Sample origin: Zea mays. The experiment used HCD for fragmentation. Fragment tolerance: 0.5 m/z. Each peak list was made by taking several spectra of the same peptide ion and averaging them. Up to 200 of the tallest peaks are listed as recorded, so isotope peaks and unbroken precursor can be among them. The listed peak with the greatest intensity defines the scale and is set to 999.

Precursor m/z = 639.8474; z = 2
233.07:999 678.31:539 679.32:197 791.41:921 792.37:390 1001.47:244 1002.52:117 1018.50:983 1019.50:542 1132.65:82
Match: M(ox)LQVIQEVFR
Confidence: very likely, 90%
Modifications: oxidation on M1
Molecular formula: C57H95N15O16S
Calculated monoisotopic mass: 1277.6802 Da
Matched intensity: 98%
Backbone bonds with an ion: 3 of 9
Source protein: Sucrose-phosphate synthase (SPS, P31927)
Location: 798-807
Order taken from the database: M1-L2, Q3-V4, Q6-R10
Fragment assignments:
- 678.31: y5
- 791.41: y6
- 1018.50: y8
- 1001.47: y8-NH3
- 233.07: a2
- 679.32: y5 iso1
- 792.37: y6 iso1
- 1002.52: y8-NH3 iso1
- 1019.50: y8 iso1